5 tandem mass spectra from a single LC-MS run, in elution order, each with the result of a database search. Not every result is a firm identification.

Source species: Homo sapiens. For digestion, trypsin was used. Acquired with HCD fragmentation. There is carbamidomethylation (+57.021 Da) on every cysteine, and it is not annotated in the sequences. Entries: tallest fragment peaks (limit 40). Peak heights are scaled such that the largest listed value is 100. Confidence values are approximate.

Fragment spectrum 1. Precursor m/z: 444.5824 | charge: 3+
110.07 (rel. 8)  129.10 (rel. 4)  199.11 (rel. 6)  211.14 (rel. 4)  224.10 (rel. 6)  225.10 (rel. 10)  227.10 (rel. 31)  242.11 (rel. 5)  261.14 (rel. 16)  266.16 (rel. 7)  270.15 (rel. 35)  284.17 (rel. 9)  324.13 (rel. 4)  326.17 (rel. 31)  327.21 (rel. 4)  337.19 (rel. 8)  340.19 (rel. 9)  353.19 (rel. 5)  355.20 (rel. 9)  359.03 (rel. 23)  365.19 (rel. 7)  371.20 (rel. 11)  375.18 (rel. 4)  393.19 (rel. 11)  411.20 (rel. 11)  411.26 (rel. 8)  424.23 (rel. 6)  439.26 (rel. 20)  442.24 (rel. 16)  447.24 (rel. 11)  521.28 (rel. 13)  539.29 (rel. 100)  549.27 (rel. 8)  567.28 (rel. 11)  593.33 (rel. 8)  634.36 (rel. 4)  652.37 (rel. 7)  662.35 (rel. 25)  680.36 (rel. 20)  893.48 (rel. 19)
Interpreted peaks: 284.17 (y2 +HK) | 371.20 (y3 +S) | 442.24 (y4 +A) | 539.29 (y5 +P) | 270.15 (y5^2+) | 652.37 (y6 +L) | 893.48 (y9 +PGS) | 447.24 (y9^2+) | 211.14 (b2 +IP) | 340.19 (b3 +E) | 439.26 (b4 +V) | 593.33 (b6 +PG) | 680.36 (b7 +S) | 129.10 (y1-18) | 266.16 (y2-18) | 353.19 (y3-18) | 424.23 (y4-18) | 521.28 (y5-18) | 261.14 (y5-18^2+) | 662.35 (b7-18) | 411.26 (a4) | 199.11 (int(PE-28)) | 224.10 (int(PGS-18)) | 225.10 (int(SH)) | 227.10 (int(PE)) | 242.11 (int(PGS)) | 326.17 (int(PEV)) | 355.20 (int(PGSL)) | 393.19 (int(PASH)) | 567.28 (int(PEVPGS)) | 110.07 (imm. H)
Putative peptide: IPEVPGSLPASHK - very strong
Elemental formula: C60H98N16O18
Calculated mass: 1330.7245 Da
Backbone bonds with an ion: 9 of 12
Protein's organism: Homo sapiens
Order taken from the database: I1-P2, P5-G6, H12-K13

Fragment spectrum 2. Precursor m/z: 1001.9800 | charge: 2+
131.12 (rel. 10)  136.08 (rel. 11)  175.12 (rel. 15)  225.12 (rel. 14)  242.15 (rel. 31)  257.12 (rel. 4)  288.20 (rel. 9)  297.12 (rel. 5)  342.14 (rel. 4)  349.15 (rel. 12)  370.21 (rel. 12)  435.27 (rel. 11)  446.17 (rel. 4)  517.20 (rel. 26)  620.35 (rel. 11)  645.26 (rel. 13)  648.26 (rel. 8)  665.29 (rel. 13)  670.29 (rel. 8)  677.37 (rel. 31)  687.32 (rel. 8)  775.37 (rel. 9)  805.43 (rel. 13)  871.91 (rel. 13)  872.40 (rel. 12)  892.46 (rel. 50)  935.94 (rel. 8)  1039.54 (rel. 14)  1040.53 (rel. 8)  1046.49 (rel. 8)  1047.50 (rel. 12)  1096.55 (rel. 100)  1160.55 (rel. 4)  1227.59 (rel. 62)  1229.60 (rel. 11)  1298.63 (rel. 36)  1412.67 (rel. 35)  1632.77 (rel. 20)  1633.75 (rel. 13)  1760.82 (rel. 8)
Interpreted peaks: 175.12 (y1 +R) | 288.20 (y2 +L) | 435.27 (y3 +F) | 620.35 (y5 +GQ) | 677.37 (y6 +G) | 805.43 (y7 +Q) | 892.46 (y8 +S) | 1039.54 (y9 +F) | 1096.55 (y10 +G) | 1227.59 (y11 +M) | 1298.63 (y12 +A) | 1412.67 (y13 +N) | 1632.77 (y15 +GY) | 1760.82 (y16 +Q) | 242.15 (b2 +LQ) | 370.21 (b3 +Q) | 775.37 (b7) | 871.91 (y16-18^2+) | 872.40 (y16-17^2+) | 935.94 (y17-18^2+) | 225.12 (b2-17) | 687.32 (b6-17) | 257.12 (int(QQ)) | 349.15 (int(QGY)) | 136.08 (imm. Y)
Putative peptide: LQQGYNAMGFSQGGQFLR picked at isotope +1 - strong
Elemental formula: C88H132N26O26S
Calculated mass: 2000.9527 Da
Backbone bonds with an ion: 14 of 17
Protein's organism: Homo sapiens
Order taken from the database: L1-Q2, G4-Y5, G14-Q15

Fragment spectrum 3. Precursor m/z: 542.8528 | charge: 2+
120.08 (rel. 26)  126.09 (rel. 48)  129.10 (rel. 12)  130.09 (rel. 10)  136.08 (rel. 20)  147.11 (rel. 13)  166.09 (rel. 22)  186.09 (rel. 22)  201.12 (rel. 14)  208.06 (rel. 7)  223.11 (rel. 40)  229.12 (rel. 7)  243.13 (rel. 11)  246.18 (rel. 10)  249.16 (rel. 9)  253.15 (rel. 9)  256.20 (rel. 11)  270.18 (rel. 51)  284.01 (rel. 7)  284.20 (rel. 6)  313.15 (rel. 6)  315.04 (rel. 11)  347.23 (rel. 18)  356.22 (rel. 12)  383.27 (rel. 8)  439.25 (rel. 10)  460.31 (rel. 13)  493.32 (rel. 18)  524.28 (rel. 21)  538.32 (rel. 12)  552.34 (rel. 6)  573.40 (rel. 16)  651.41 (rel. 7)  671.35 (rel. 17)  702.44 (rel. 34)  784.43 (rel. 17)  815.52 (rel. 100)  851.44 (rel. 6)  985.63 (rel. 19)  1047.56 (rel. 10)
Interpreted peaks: 147.11 (y1 +K) | 246.18 (y2 +V) | 347.23 (y3 +T) | 460.31 (y4 +L) | 573.40 (y5 +I) | 702.44 (y6 +E) | 815.52 (y7 +L) | 270.18 (b2 +(+42.01)-VK) | 383.27 (b3 +L) | 129.10 (y1-18) | 130.09 (y1-17) | 253.15 (b2-17) | 356.22 (int(LEI))
Putative peptide: (+42.01)-VKLEILTVK - moderate; or VK(+42.01)LEILTVK - very weak
Protein's organism: Homo sapiens

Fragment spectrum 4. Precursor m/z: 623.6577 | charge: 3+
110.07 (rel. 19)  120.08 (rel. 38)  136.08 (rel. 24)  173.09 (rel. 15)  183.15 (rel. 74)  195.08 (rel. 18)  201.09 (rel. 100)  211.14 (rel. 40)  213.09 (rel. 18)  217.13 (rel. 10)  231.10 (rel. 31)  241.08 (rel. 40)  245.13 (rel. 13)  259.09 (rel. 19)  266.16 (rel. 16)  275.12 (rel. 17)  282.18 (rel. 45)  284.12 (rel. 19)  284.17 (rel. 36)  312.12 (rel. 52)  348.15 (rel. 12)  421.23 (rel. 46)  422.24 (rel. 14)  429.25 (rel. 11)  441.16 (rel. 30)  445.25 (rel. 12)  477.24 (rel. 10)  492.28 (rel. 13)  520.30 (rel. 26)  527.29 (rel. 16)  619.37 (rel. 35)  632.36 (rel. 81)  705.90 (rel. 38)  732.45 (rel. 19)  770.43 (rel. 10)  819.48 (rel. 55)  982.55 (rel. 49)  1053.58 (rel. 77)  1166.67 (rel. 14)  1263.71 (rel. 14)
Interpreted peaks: 284.17 (y2 +HK) | 421.23 (y3 +H) | 520.30 (y4 +V) | 619.37 (y5 +V) | 732.45 (y6 +I) | 819.48 (y7 +S) | 982.55 (y8 +Y) | 1053.58 (y9 +A) | 527.29 (y9^2+) | 1166.67 (y10 +I) | 1263.71 (y11 +P) | 632.36 (y11^2+) | 705.90 (y12^2+ +F) | 770.43 (y13^2+ +E) | 259.09 (b2 +EE) | 266.16 (y2-18) | 241.08 (b2-18) | 312.12 (b3-18) | 441.16 (b4-18) | 231.10 (a2) | 173.09 (int(EA-28)) | 183.15 (int(PI-28)) | 201.09 (int(EA)) | 211.14 (int(PI)) | 217.13 (int(FP-28)) | 245.13 (int(FP)) | 275.12 (int(HH)) | 282.18 (int(PIA)) | 348.15 (int(AEF)) | 429.25 (int(FPIA)) | 110.07 (imm. H) | 120.08 (imm. F) | 136.08 (imm. Y)
Putative peptide: EEAEFPIAYSIVVHHK - very strong
Elemental formula: C87H129N21O25
Calculated mass: 1867.9468 Da
Backbone bonds with an ion: 13 of 15
Protein's organism: Homo sapiens
Order taken from the database: H15-K16

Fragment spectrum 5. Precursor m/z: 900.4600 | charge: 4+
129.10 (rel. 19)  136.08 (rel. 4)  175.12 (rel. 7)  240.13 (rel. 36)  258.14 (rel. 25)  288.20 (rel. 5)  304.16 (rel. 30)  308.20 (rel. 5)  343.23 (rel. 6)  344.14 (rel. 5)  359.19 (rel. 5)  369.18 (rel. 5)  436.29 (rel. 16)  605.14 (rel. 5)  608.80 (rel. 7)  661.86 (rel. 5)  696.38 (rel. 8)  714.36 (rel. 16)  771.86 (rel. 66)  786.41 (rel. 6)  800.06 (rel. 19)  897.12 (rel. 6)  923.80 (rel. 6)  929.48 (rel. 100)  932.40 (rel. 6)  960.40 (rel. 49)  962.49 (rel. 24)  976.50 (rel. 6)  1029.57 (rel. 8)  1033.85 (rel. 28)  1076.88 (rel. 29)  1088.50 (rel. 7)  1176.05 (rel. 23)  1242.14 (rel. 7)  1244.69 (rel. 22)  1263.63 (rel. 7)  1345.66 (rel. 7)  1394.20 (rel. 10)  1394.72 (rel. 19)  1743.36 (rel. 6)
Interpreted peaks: 175.12 (y1 +R) | 304.16 (y2 +E) | 960.40 (y7) | 1088.50 (y8 +K) | 608.80 (y9^2+ +K) | 771.86 (y12^2+ +PND) | 1176.05 (y19^2+) | 897.12 (y22^3+ +PIK) | 929.48 (y23^3+ +P) | 962.49 (y24^3+ +V) | 1033.85 (y26^3+ +DV) | 1076.88 (y27^3+ +E) | 258.14 (b3 +GSL) | 714.36 (b7) | 240.13 (b3-18) | 308.20 (int(PPI)) | 344.14 (int(EDV)) | 436.29 (int(PPIK))
Putative peptide: GSLLEDVVPPIKPPKEIEDPNDKKPEEWDER - strong
Elemental formula: C160H252N40O54
Calculated mass: 3597.8203 Da
Backbone bonds with an ion: 13 of 30
Protein's organism: Homo sapiens
Order taken from the database: G1-L3, D6-V7, P10-K12, P13-D19, P20-D22, P25-D29